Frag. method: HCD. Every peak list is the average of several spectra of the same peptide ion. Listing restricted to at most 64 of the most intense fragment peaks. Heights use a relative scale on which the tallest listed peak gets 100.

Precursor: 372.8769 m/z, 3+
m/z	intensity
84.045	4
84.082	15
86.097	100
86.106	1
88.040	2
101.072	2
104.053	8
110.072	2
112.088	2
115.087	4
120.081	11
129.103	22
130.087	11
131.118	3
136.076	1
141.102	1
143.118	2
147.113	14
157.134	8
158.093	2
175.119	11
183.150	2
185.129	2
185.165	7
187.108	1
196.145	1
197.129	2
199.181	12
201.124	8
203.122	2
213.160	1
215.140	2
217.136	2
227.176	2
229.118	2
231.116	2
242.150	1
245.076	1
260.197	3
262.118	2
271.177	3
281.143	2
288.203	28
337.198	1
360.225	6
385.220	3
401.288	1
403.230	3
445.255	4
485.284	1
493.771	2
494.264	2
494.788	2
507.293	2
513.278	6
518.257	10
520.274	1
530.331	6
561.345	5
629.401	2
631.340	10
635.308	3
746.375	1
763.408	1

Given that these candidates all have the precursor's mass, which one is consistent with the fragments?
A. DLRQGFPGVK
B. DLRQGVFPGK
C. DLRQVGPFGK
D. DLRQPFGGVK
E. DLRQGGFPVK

DLRQPFGGVK (D). The b and y ions that match come to 4 for A, 4 for B, 4 for C, 6 for D and 4 for E.

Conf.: high
What each peak is: 86.097 -> immonium L/I | 129.103 -> y1-H2O+ | 84.082 -> immonium K-NH3 | 147.113 -> y1+ | 120.081 -> immonium F | 130.087 -> y1-NH3+ | 201.124 -> a2+ | 360.225 -> y4+ | 513.278 -> b4+ | 84.045 -> immonium Q-NH3 | 385.220 -> b3+ | 88.040 -> a1+ | 262.118 -> FGG internal | 507.293 -> y5+ | 229.118 -> b2+ | 112.088 -> immonium R-NH3 | 101.072 -> immonium Q | 485.284 -> a4+